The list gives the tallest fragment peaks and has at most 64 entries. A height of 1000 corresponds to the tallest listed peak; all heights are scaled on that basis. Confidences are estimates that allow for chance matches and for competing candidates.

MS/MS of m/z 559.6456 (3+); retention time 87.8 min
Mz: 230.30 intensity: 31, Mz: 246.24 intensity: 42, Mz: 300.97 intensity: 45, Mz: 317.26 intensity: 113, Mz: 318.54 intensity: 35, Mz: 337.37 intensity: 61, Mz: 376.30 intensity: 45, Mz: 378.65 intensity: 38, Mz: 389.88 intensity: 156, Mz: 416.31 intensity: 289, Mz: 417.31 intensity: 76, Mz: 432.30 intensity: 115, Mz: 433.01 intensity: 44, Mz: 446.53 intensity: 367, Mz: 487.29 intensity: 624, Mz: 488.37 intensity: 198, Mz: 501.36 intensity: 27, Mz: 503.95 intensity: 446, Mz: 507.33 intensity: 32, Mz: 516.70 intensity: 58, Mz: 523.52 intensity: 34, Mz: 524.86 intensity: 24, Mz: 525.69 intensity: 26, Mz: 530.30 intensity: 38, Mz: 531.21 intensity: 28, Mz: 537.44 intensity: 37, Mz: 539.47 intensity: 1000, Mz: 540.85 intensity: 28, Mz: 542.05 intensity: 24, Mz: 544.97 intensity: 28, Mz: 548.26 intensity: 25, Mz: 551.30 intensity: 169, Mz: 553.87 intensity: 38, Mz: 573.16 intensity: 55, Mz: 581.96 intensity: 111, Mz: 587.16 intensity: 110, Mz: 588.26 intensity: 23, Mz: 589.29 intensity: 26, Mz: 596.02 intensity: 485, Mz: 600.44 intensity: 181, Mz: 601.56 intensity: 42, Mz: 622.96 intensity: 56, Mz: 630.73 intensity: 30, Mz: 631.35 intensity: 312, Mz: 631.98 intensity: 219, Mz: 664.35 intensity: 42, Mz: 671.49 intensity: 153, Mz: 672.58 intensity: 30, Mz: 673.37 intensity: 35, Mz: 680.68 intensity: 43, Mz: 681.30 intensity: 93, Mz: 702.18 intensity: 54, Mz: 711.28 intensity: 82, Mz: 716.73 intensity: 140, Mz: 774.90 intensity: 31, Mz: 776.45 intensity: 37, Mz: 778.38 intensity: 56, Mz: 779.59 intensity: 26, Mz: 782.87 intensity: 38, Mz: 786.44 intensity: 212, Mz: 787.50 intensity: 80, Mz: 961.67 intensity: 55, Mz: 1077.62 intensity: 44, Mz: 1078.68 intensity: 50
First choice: HIHLYNIDAIAVAAR [secure]
Modifications: none
Molecular formula: C76H121N23O20
Theoretical neutral mass: 1675.9158 Da
Error: -0.5 ppm
Cleavages seen: 10 of 14
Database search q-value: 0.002
Fragment assignments:
Mz: 230.30 intensity: 31 label: none, Mz: 246.24 intensity: 42 label: y2, Mz: 300.97 intensity: 45 label: none, Mz: 317.26 intensity: 113 label: y3, Mz: 318.54 intensity: 35 label: none, Mz: 337.37 intensity: 61 label: none, Mz: 376.30 intensity: 45 label: none, Mz: 378.65 intensity: 38 label: none, Mz: 389.88 intensity: 156 label: b6 2+, Mz: 416.31 intensity: 289 label: y4, Mz: 417.31 intensity: 76 label: y4 isotope, Mz: 432.30 intensity: 115 label: none, Mz: 433.01 intensity: 44 label: none, Mz: 446.53 intensity: 367 label: b7 2+, Mz: 487.29 intensity: 624 label: y5, Mz: 488.37 intensity: 198 label: y5 isotope, Mz: 501.36 intensity: 27 label: b4, Mz: 503.95 intensity: 446 label: b8 2+, Mz: 507.33 intensity: 32 label: y10 2+, Mz: 516.70 intensity: 58 label: none, Mz: 523.52 intensity: 34 label: none, Mz: 524.86 intensity: 24 label: none, Mz: 525.69 intensity: 26 label: none, Mz: 530.30 intensity: 38 label: none, Mz: 531.21 intensity: 28 label: none, Mz: 537.44 intensity: 37 label: none, Mz: 539.47 intensity: 1000 label: b9 2+, Mz: 540.85 intensity: 28 label: none, Mz: 542.05 intensity: 24 label: none, Mz: 544.97 intensity: 28 label: none, Mz: 548.26 intensity: 25 label: none, Mz: 551.30 intensity: 169 label: none, Mz: 553.87 intensity: 38 label: none, Mz: 573.16 intensity: 55 label: none, Mz: 581.96 intensity: 111 label: none, Mz: 587.16 intensity: 110 label: b10-H2O 2+ or b10-NH3 2+, Mz: 588.26 intensity: 23 label: none, Mz: 589.29 intensity: 26 label: none, Mz: 596.02 intensity: 485 label: b10 2+, Mz: 600.44 intensity: 181 label: y6, Mz: 601.56 intensity: 42 label: y6 isotope, Mz: 622.96 intensity: 56 label: none, Mz: 630.73 intensity: 30 label: none, Mz: 631.35 intensity: 312 label: b11 2+, Mz: 631.98 intensity: 219 label: none, Mz: 664.35 intensity: 42 label: b5, Mz: 671.49 intensity: 153 label: y7, Mz: 672.58 intensity: 30 label: y7 isotope, Mz: 673.37 intensity: 35 label: none, Mz: 680.68 intensity: 43 label: none, Mz: 681.30 intensity: 93 label: b12 2+, Mz: 702.18 intensity: 54 label: none, Mz: 711.28 intensity: 82 label: none, Mz: 716.73 intensity: 140 label: b13 2+, Mz: 774.90 intensity: 31 label: none, Mz: 776.45 intensity: 37 label: none, Mz: 778.38 intensity: 56 label: b6, Mz: 779.59 intensity: 26 label: none, Mz: 782.87 intensity: 38 label: none, Mz: 786.44 intensity: 212 label: y8, Mz: 787.50 intensity: 80 label: y8 isotope, Mz: 961.67 intensity: 55 label: none, Mz: 1077.62 intensity: 44 label: b9, Mz: 1078.68 intensity: 50 label: none

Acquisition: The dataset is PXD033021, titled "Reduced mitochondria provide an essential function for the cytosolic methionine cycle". The analysed material came from Paratrimastix pyriformis. Sample details: material: cells; tmt channels: differential centrifugation subcellular fractions (LOPIT). Proteolysis: trypsin. Instrument used: Orbitrap Fusion. Fragmentation used: CID. The fragment scans are low resolution (about ±0.5 m/z).